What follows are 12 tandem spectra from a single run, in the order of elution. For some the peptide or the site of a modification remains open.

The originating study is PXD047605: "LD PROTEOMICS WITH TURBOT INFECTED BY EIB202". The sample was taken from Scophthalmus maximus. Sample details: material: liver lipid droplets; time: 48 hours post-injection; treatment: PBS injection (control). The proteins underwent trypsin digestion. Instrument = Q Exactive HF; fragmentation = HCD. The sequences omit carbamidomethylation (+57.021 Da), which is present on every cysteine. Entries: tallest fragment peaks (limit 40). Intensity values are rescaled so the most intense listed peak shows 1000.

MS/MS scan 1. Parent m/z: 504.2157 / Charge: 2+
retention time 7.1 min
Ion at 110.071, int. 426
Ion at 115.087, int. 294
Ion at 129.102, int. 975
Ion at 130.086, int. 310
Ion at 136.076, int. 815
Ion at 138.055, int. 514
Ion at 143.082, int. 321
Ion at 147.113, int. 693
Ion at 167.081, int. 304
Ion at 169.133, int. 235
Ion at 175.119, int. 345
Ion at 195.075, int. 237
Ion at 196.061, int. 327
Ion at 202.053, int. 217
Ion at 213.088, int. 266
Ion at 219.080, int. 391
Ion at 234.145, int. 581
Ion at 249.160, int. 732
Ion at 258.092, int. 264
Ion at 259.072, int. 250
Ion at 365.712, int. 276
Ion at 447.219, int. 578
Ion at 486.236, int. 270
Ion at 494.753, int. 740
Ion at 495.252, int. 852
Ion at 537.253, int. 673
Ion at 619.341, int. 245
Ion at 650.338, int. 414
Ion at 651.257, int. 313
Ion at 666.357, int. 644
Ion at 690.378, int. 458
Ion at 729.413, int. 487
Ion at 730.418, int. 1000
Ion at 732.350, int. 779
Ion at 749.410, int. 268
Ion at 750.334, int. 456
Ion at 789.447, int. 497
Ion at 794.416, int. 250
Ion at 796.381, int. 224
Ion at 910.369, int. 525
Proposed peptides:
1. PCVCMQGR: 0.75
2. something else: 0.25
Ions assigned:
175.119 y1
258.092 b2
651.257 y5
750.334 y6
910.369 y7

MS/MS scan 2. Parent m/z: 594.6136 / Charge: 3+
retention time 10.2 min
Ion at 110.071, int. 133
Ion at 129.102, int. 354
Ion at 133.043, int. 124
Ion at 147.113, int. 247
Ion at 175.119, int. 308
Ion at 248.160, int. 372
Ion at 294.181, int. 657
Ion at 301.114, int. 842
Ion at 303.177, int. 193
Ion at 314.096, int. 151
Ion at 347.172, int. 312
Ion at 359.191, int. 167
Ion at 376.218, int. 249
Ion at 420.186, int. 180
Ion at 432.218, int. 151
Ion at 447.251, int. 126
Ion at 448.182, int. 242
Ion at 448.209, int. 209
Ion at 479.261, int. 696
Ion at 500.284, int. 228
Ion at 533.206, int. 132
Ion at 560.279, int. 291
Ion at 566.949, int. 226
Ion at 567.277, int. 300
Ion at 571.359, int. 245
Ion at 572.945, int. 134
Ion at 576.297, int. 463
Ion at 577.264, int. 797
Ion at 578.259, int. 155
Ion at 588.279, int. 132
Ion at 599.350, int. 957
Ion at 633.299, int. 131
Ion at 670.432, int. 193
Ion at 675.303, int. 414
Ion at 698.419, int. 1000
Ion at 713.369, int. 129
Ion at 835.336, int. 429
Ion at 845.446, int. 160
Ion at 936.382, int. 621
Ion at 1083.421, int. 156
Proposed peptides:
1. RLETVVM[Oxidation]TCDQEQR with an M+1 precursor: 0.99
Chemical formula: C70H121N23O27S2
Matched intensity: 44%
Ions assigned:
133.043 imm. C(cam)
175.119 y1
303.177 y2
432.218 y3
500.284 b4
533.206 y8-H2O²⁺
560.279 y4
571.359 a5
572.945 p-CH4SO³⁺
588.279 p-H2O³⁺
599.350 b5
675.303 y5
698.419 b6
835.336 y6
845.446 b7
936.382 y7
1083.421 y8

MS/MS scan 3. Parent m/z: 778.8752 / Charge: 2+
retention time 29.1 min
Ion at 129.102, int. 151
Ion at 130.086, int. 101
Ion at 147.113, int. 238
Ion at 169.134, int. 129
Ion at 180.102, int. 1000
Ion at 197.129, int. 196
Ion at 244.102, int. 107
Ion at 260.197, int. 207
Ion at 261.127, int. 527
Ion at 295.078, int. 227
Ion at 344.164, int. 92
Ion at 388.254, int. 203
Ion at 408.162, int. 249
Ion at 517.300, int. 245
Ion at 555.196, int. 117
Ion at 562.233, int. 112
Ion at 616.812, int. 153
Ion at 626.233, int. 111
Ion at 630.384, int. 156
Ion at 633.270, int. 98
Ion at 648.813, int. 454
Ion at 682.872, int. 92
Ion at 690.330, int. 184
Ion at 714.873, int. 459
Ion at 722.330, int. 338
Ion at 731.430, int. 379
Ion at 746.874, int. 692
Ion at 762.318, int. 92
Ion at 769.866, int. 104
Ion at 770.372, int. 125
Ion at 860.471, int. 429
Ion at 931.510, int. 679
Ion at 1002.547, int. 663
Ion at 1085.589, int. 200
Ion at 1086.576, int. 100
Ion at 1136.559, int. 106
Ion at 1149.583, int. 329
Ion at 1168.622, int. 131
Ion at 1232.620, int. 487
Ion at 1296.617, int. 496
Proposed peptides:
1. LM[Oxidation]MM[Dioxidation]AAETLEQLK: 0.75
2. LM[Oxidation]M[Dioxidation]MAAETLEQLK: 0.10
Ions assigned for the first candidate:
129.102 y1-H2O
130.086 y1-NH3
147.113 y1
197.129 b2-CH4SO
260.197 y2
261.127 b2
295.078 internal MM[Dioxidation]
388.254 y3
517.300 y4
555.196 b4
562.233 b5-CH4SO
626.233 b5
630.384 y5
633.270 b6-CH4SO
648.813 y11²⁺
690.330 y12-CH4SO²⁺
722.330 y12²⁺
731.430 y6
746.874 p-CH4SO²⁺
762.318 b7-CH4SO
769.866 p-H2O²⁺
770.372 p-H2O²⁺ iso1
860.471 y7
931.510 y8
1002.547 y9
1296.617 y11

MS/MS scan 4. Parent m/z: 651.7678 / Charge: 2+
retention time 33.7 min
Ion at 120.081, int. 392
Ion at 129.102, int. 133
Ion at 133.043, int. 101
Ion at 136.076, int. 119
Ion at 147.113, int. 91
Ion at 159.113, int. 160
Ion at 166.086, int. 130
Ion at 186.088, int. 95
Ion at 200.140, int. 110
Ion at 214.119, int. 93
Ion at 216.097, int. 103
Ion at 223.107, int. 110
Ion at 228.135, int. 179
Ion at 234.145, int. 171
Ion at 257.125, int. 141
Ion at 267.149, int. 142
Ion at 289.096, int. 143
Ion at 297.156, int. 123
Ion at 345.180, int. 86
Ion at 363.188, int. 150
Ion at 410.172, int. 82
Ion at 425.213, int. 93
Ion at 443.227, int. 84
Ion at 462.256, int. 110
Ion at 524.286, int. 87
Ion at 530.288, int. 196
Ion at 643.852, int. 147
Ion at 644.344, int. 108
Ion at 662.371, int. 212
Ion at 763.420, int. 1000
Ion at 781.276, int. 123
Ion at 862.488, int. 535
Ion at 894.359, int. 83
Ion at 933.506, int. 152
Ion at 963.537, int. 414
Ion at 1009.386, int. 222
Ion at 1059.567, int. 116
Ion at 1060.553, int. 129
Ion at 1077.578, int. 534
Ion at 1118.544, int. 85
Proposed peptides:
1. SCINM[Oxidation]AVCQGF: 0.35
2. something else: 0.65
Ions assigned:
120.081 imm. F
133.043 imm. C(cam)
166.086 y1
223.107 y2

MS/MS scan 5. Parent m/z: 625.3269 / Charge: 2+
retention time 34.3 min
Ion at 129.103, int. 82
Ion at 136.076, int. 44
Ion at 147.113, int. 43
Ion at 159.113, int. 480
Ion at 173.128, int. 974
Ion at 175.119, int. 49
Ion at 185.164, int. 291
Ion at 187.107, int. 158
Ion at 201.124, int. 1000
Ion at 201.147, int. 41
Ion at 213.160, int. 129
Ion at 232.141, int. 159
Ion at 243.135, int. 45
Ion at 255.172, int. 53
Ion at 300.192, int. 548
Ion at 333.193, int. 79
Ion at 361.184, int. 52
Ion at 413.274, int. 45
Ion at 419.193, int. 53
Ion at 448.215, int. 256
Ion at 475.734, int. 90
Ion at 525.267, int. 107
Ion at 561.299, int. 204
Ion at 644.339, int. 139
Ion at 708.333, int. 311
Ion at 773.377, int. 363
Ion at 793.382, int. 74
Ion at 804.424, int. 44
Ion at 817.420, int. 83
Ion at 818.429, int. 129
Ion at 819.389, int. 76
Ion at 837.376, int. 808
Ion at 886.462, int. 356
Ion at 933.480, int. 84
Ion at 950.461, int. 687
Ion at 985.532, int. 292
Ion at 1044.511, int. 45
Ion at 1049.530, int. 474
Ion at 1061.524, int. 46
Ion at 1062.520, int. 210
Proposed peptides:
1. SIVIEM[Oxidation]LSEGR: 0.99
Chemical formula: C52H92N14O19S
Matched intensity: 81%
Termini: one end was not made by the enzyme
Ions assigned:
173.128 a2
175.119 y1
185.164 internal IV-CO
201.124 b2
213.160 internal IV
232.141 y2
243.135 internal IE
300.192 b3
361.184 y3
413.274 b4
419.193 y7²⁺
448.215 y4
475.734 y8²⁺
525.267 y9²⁺
561.299 y5
644.339 y6-CH4SO
708.333 y6
773.377 y7-CH4SO
837.376 y7
886.462 y8-CH4SO
950.461 y8
985.532 y9-CH4SO
1049.530 y9

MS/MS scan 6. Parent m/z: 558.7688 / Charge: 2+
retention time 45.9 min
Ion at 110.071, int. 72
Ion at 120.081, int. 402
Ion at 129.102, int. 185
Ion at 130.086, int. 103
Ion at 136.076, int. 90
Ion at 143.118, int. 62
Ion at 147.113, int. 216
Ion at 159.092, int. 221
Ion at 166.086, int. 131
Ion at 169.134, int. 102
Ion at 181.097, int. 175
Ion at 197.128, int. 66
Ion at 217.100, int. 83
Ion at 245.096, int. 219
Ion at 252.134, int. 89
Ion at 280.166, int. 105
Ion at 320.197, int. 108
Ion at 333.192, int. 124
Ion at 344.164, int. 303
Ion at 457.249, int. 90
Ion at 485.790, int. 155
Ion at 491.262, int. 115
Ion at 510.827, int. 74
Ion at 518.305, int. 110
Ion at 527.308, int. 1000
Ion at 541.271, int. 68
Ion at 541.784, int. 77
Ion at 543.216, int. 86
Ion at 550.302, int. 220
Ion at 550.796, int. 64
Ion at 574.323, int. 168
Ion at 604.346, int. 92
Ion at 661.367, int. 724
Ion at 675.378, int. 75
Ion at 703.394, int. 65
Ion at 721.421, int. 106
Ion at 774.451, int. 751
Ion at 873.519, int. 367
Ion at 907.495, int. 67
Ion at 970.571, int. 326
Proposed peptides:
1. NENANPPTLF: 0.50
2. something else: 0.50
Ions assigned:
120.081 imm. F
166.086 y1
543.216 b5
574.323 y5

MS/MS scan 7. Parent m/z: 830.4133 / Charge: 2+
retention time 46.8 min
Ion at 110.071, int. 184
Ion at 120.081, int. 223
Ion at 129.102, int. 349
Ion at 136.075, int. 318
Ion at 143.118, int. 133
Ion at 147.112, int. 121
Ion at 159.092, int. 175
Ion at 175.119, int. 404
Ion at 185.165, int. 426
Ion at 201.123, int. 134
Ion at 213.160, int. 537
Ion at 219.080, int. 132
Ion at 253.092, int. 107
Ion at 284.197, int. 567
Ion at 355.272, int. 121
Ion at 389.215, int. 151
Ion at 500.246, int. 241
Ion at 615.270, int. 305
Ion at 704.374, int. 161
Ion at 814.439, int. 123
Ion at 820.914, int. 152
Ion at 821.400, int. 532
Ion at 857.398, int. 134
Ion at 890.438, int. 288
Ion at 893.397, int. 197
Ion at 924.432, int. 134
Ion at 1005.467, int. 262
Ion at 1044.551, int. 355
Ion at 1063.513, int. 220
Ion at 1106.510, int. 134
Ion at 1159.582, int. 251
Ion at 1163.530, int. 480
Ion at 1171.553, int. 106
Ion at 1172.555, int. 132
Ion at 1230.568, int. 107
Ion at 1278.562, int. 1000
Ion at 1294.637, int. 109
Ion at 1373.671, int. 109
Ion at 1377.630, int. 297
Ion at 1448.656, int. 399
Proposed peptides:
1. REVDDLEQWIAER with an M+1 precursor: 0.99
Chemical formula: C71H111N21O25
Matched intensity: 28%
Ions assigned:
159.092 imm. W
175.119 y1
500.246 b4
615.270 b5
820.914 p-H2O²⁺
821.400 p-NH3²⁺
857.398 b7
1044.551 y8
1159.582 y9
1171.553 b9
1172.555 b9 iso1
1373.671 y11

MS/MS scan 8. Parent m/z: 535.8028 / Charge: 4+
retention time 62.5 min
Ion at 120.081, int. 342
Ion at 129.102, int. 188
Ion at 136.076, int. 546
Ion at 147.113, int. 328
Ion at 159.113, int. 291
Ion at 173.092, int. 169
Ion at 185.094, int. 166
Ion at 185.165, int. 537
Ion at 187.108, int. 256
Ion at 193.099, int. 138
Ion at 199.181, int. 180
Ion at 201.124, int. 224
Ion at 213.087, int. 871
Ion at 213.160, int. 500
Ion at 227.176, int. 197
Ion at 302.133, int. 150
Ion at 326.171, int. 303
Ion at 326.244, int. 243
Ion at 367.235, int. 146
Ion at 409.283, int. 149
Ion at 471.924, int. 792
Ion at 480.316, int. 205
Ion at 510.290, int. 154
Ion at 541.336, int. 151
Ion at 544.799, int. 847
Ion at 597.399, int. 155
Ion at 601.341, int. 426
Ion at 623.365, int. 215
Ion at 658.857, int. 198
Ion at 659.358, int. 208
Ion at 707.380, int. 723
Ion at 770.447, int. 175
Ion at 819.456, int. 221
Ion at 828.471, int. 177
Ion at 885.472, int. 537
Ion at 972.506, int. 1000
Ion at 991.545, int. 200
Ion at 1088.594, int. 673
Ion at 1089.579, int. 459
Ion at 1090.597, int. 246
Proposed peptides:
1. VLIVTAEPDLPYMRPPLSK with an M+1 precursor: 0.99
Chemical formula: C99H163N23O27S
Matched intensity: 67%
Ions assigned:
129.102 y1-H2O
136.076 imm. Y
147.113 y1
173.092 internal TA
185.094 internal PD-CO
185.165 a2
199.181 internal LI-CO
201.124 internal VT
213.087 internal PD
213.160 b2
227.176 internal LI
302.133 internal TAE
326.171 internal PDL
326.244 b3
471.924 y12³⁺
541.336 y5
544.799 y9²⁺
597.399 b6
601.341 y10²⁺
658.857 y11²⁺
659.358 y11²⁺ iso1
707.380 y12²⁺
828.471 y7
991.545 y8
1088.594 y9

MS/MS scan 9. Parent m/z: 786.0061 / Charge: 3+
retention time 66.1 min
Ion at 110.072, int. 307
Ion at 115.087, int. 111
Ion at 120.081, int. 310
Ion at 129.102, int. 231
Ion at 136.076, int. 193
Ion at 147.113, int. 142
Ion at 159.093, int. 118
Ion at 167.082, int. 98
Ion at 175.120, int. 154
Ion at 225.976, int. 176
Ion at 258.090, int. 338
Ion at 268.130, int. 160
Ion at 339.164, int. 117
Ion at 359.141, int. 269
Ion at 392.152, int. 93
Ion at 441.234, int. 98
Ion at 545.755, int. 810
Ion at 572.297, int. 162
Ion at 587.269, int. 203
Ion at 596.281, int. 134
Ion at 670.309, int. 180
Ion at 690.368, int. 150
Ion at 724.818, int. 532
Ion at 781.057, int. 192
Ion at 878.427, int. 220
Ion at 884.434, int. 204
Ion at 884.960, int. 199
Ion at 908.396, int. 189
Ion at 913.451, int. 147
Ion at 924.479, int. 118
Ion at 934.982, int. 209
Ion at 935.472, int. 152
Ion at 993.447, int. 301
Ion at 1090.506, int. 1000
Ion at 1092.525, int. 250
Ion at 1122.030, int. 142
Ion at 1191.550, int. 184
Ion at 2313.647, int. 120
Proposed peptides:
1. GDLSDCFIPCTPN[Deamidated]GCMELIR: 0.90
Chemical formula: C97H154N26O34S4
Matched intensity: 55%
Ions assigned:
120.081 imm. F
175.120 y1
258.090 internal PC
268.130 b3-H2O
359.141 internal PCT
545.755 y9²⁺
587.269 y10-H2O²⁺
596.281 y10²⁺
724.818 y12²⁺
878.427 y7
908.396 b8
993.447 y8
1090.506 y9
1191.550 y10

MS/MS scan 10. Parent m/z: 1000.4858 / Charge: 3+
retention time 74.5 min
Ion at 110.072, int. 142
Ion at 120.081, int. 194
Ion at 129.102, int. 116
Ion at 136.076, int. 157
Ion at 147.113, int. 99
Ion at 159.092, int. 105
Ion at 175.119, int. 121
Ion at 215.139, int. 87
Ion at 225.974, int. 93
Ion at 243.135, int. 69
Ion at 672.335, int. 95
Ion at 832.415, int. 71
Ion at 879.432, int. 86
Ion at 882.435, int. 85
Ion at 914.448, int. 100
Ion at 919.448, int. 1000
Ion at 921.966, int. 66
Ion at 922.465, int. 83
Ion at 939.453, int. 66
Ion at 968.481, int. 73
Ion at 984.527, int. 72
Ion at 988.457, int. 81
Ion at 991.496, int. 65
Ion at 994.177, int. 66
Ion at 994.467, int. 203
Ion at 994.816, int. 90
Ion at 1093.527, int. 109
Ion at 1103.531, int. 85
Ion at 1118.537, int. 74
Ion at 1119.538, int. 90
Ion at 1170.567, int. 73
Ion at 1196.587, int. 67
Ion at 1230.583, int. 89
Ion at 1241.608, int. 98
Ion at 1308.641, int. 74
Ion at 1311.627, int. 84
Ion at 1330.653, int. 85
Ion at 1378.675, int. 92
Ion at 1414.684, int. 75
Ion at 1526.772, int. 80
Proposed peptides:
1. IEPPLGWSFEPTSVDLHVDGVSDICTK with an M+1 precursor: 0.90
Chemical formula: C134H204N32O44S
Matched intensity: 61%
Ions assigned:
110.072 imm. H
120.081 imm. F
129.102 y1-H2O
147.113 y1
159.092 imm. W
215.139 a2
243.135 b2
672.335 y12²⁺
879.432 y8
919.448 y25³⁺
921.966 y17²⁺
922.465 y17²⁺ iso1
994.177 p-H2O³⁺
994.467 y9
1093.527 y10
1103.531 y20²⁺
1196.587 y21²⁺
1230.583 y11
1378.675 y25²⁺

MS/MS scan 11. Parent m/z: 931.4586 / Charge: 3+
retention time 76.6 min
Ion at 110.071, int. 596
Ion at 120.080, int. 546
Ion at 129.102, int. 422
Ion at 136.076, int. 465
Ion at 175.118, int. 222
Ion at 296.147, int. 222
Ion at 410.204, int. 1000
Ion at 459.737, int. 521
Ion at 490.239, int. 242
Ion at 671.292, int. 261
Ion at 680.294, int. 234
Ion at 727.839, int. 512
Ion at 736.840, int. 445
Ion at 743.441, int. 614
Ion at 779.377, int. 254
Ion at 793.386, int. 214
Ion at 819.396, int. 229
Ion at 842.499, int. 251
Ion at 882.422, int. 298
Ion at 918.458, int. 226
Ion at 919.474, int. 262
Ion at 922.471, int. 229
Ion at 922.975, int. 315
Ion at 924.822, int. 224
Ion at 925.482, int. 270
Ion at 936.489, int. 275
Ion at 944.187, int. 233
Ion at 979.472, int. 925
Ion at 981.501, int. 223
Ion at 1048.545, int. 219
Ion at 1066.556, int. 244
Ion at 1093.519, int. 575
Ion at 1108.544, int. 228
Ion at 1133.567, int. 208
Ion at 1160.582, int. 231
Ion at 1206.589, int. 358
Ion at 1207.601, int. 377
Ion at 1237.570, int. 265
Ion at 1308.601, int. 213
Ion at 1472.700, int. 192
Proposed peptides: none found

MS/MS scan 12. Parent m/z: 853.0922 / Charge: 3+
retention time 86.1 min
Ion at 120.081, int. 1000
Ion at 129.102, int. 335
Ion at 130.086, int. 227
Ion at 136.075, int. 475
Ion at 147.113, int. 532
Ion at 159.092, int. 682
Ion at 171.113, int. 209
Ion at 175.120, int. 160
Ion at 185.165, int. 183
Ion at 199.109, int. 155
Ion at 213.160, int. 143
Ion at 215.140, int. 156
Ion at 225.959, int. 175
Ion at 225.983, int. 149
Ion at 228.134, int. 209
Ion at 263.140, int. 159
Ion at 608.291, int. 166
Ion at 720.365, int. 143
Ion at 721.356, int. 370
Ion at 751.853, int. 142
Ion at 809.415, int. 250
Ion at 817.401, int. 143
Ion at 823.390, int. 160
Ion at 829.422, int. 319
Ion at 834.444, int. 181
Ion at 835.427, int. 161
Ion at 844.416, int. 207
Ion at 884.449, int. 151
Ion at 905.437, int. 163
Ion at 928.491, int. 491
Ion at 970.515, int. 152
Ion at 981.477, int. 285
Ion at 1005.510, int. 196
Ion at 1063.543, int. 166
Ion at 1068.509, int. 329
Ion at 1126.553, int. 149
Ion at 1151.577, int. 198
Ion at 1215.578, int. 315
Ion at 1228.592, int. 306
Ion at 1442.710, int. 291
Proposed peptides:
1. APQLGGSFAVWGGLFSM[Oxidation]IDCSLVK with an M+1 precursor: 0.90
Chemical formula: C116H178N28O33S2
Matched intensity: 64%
Ions assigned:
120.081 imm. F
129.102 y1-H2O
130.086 y1-NH3
147.113 y1
159.092 imm. W
171.113 internal LG
185.165 internal LV-CO
213.160 internal LV
215.140 y4-NH3²⁺
228.134 internal LGG
608.291 y10²⁺
721.356 y6
829.422 b9
834.444 y7
928.491 b10
981.477 y8
1068.509 y9
1151.577 y10-CH4SO
1215.578 y10
1442.710 y13